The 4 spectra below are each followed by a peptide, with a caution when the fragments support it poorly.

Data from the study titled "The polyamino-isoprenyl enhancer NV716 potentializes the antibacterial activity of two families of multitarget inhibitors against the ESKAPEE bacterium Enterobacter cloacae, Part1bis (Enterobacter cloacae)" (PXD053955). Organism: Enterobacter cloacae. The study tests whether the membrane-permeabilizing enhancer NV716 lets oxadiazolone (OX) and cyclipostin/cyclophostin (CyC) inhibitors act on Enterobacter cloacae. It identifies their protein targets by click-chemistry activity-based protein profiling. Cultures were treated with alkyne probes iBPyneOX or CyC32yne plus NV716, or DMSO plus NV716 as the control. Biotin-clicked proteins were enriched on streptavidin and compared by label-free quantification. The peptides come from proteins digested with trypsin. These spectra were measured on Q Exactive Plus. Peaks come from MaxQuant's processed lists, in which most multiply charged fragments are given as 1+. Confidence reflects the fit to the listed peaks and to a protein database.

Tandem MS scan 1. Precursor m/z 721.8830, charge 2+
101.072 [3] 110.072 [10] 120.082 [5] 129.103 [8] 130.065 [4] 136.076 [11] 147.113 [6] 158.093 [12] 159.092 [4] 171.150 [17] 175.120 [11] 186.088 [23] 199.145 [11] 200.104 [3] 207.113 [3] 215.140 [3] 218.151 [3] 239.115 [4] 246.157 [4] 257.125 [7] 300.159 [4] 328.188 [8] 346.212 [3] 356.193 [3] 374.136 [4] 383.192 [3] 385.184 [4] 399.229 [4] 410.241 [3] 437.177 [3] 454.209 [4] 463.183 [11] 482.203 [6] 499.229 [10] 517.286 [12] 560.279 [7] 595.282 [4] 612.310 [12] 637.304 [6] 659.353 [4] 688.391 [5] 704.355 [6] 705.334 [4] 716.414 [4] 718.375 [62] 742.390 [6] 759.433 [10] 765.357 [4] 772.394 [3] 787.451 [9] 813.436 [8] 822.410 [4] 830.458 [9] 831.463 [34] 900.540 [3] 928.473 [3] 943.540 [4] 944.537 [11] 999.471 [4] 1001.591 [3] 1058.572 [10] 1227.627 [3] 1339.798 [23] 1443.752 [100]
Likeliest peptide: [+57.0215]-GAAQNIIPSSTGAAK - 0.70; alternatively none of these - 0.30
Observed mass: 1441.751 Da
Peak identities:
101.072 [3](immonium Q) 110.072 [10](unknown) 120.082 [5](unknown) 129.103 [8](y1-H2O) 130.065 [4](unknown) 136.076 [11](unknown) 147.113 [6](y1) 158.093 [12](a2) 159.092 [4](unknown) 171.150 [17](unknown) 175.120 [11](unknown) 186.088 [23](b2) 199.145 [11](unknown) 200.104 [3](int. GAA) 207.113 [3](unknown) 215.140 [3](unknown) 218.151 [3](y2) 239.115 [4](b3-H2O) 246.157 [4](unknown) 257.125 [7](b3) 300.159 [4](unknown) 328.188 [8](unknown) 346.212 [3](y4) 356.193 [3](int. QNI) 374.136 [4](unknown) 383.192 [3](unknown) 385.184 [4](b4) 399.229 [4](unknown) 410.241 [3](unknown) 437.177 [3](unknown) 454.209 [4](unknown) 463.183 [11](unknown) 482.203 [6](b5-NH3) 499.229 [10](b5) 517.286 [12](unknown) 560.279 [7](unknown) 595.282 [4](b6-NH3) 612.310 [12](b6) 637.304 [6](unknown) 659.353 [4](unknown) 688.391 [5](unknown) 704.355 [6](unknown) 705.334 [4](unknown) 716.414 [4](unknown) 718.375 [62](y8) 742.390 [6](unknown) 759.433 [10](unknown) 765.357 [4](unknown) 772.394 [3](unknown) 787.451 [9](unknown) 813.436 [8](y9-H2O) 822.410 [4](unknown) 830.458 [9](unknown) 831.463 [34](y9) 900.540 [3](unknown) 928.473 [3](unknown) 943.540 [4](unknown) 944.537 [11](y10) 999.471 [4](unknown) 1001.591 [3](unknown) 1058.572 [10](y11) 1227.627 [3](unknown) 1339.798 [23](unknown) 1443.752 [100](unknown)

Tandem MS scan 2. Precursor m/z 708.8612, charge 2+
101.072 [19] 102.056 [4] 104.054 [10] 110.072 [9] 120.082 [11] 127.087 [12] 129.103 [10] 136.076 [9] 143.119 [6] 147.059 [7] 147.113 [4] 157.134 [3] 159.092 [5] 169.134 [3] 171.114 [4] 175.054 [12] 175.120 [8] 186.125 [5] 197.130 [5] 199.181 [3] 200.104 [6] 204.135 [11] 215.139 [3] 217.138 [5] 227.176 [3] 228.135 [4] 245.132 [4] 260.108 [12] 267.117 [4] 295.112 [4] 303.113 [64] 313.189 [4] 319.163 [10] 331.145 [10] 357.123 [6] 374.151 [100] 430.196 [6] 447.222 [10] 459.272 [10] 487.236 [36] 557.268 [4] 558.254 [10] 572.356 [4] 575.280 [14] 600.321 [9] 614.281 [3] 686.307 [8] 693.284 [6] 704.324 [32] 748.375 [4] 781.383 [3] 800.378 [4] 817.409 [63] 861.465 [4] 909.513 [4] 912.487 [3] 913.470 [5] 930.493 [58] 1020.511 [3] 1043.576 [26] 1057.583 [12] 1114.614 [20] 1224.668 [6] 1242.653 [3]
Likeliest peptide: [+43.0058]-MQALILEQQDGK - 0.90
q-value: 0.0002 | Observed mass: 1415.708 Da | Order not fixed by the main ion series: none
Peak identities:
101.072 [19](immonium Q) 102.056 [4](immonium E) 104.054 [10](immonium M) 110.072 [9](unknown) 120.082 [11](unknown) 127.087 [12](unknown) 129.103 [10](y1-H2O) 136.076 [9](unknown) 143.119 [6](unknown) 147.059 [7](a1) 147.113 [4](y1) 157.134 [3](unknown) 159.092 [5](unknown) 169.134 [3](unknown) 171.114 [4](unknown) 175.054 [12](b1) 175.120 [8](unknown) 186.125 [5](y2-H2O) 197.130 [5](unknown) 199.181 [3](int. LI-CO) 200.104 [6](int. QA) 204.135 [11](y2) 215.139 [3](unknown) 217.138 [5](unknown) 227.176 [3](int. LI) 228.135 [4](unknown) 245.132 [4](unknown) 260.108 [12](unknown) 267.117 [4](unknown) 295.112 [4](unknown) 303.113 [64](b2) 313.189 [4](int. QAL) 319.163 [10](y3) 331.145 [10](unknown) 357.123 [6](b3-NH3) 374.151 [100](b3) 430.196 [6](y4-NH3) 447.222 [10](y4) 459.272 [10](unknown) 487.236 [36](b4) 557.268 [4](y5-H2O) 558.254 [10](y5-NH3) 572.356 [4](unknown) 575.280 [14](y5) 600.321 [9](b5) 614.281 [3](unknown) 686.307 [8](y6-H2O) 693.284 [6](unknown) 704.324 [32](y6) 748.375 [4](unknown) 781.383 [3](unknown) 800.378 [4](y7-NH3) 817.409 [63](y7) 861.465 [4](unknown) 909.513 [4](unknown) 912.487 [3](y8-H2O) 913.470 [5](y8-NH3) 930.493 [58](y8) 1020.511 [3](unknown) 1043.576 [26](y9) 1057.583 [12](unknown) 1114.614 [20](y10) 1224.668 [6](y11-H2O) 1242.653 [3](unknown)

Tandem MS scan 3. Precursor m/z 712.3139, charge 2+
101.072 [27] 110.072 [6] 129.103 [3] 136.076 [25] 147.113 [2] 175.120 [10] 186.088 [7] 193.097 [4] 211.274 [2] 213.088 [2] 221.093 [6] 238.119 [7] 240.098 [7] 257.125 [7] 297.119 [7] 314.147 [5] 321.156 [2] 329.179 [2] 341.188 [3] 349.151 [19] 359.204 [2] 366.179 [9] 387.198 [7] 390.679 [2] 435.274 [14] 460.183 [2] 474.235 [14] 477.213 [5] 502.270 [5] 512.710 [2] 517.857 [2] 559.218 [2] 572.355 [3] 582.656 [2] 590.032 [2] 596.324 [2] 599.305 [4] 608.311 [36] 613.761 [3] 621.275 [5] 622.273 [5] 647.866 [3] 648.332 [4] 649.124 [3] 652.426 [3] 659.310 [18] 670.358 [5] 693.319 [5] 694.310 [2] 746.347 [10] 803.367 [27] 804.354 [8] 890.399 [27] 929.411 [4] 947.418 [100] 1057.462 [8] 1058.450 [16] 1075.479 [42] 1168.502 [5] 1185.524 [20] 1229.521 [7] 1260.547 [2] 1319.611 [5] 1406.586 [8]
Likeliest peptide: YGQQGSGSGQSPS[+27.9949]R - 0.50; alternatively YGQQGSGSGQS[+27.9949]PSR - 0.40
Observed mass: 1422.613 Da
Peak identities (top candidate):
101.072 [27](immonium Q) 110.072 [6](unknown) 129.103 [3](unknown) 136.076 [25](immonium Y) 147.113 [2](unknown) 175.120 [10](y1) 186.088 [7](int. GQ) 193.097 [4](a2) 211.274 [2](unknown) 213.088 [2](int. PS[+27.9949]) 221.093 [6](b2) 238.119 [7](unknown) 240.098 [7](unknown) 257.125 [7](int. QQ) 297.119 [7](unknown) 314.147 [5](int. GQQ) 321.156 [2](a3) 329.179 [2](unknown) 341.188 [3](unknown) 349.151 [19](b3) 359.204 [2](unknown) 366.179 [9](unknown) 387.198 [7](y3) 390.679 [2](unknown) 435.274 [14](unknown) 460.183 [2](b4-NH3) 474.235 [14](y4) 477.213 [5](b4) 502.270 [5](unknown) 512.710 [2](unknown) 517.857 [2](unknown) 559.218 [2](unknown) 572.355 [3](unknown) 582.656 [2](unknown) 590.032 [2](unknown) 596.324 [2](unknown) 599.305 [4](unknown) 608.311 [36](unknown) 613.761 [3](unknown) 621.275 [5](unknown) 622.273 [5](y13-NH3²⁺) 647.866 [3](unknown) 648.332 [4](unknown) 649.124 [3](unknown) 652.426 [3](unknown) 659.310 [18](y6) 670.358 [5](unknown) 693.319 [5](unknown) 694.310 [2](unknown) 746.347 [10](y7) 803.367 [27](y8) 804.354 [8](unknown) 890.399 [27](y9) 929.411 [4](y10-H2O) 947.418 [100](y10) 1057.462 [8](y11-H2O) 1058.450 [16](y11-NH3) 1075.479 [42](y11) 1168.502 [5](unknown) 1185.524 [20](y12-H2O) 1229.521 [7](unknown) 1260.547 [2](y13) 1319.611 [5](unknown) 1406.586 [8](unknown)

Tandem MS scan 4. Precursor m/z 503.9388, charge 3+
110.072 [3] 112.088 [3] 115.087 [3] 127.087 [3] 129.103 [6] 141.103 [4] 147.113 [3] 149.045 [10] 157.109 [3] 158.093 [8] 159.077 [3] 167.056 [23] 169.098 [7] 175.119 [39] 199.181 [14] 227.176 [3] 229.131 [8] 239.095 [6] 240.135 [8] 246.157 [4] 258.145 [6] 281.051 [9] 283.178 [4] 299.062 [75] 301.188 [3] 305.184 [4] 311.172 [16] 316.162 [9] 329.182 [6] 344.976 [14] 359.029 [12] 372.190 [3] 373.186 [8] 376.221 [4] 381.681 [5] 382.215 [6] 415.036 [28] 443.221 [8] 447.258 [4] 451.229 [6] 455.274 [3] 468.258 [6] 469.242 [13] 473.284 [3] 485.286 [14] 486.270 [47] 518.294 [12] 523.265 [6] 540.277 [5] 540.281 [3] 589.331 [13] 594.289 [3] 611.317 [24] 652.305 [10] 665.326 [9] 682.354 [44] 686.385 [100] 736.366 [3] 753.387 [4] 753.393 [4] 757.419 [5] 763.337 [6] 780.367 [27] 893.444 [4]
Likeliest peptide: not identified
Observed mass: 1508.795 Da